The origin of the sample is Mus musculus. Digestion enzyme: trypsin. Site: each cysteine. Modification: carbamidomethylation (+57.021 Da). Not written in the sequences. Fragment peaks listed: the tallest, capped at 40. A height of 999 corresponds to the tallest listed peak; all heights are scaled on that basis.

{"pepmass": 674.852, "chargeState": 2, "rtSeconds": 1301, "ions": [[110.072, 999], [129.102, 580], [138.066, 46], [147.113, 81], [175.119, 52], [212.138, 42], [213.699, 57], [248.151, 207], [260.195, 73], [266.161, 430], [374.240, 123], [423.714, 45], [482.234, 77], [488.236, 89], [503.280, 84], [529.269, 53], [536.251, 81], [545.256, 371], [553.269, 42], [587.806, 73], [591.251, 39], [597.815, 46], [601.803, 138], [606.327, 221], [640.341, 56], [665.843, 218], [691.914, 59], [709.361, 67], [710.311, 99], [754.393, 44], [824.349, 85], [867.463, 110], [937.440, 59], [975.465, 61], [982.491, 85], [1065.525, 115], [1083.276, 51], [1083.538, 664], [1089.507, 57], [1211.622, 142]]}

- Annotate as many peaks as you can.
  147.113 y1
260.195 y2
374.240 y3
503.280 y4
640.341 y5
754.393 y6
867.463 y7
982.491 y8
1083.538 y9
1211.622 y10
606.327 y10 2+
266.161 b2
482.234 b4
709.361 b6
423.714 b7 2+
975.465 b8
488.236 b8 2+
1089.507 b9
545.256 b9 2+
601.803 b10 2+
129.102 y1-H2O
1065.525 y9-H2O
597.815 y10-NH3 2+
248.151 b2-H2O
536.251 b9-H2O 2+
665.843 precursor-H2O 2+
110.072 Imm-H

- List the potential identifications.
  {"HKTDLNHENLK": 0.99}

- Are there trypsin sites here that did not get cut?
  The enzyme failed to cut after K2, giving a count of 1.

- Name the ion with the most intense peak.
  m/z 110.072 is identified as Imm-H, representing the immonium ion of histidine.

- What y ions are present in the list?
  y1, y2, y3, y4, y5, y6, y7, y8, y9 and y10.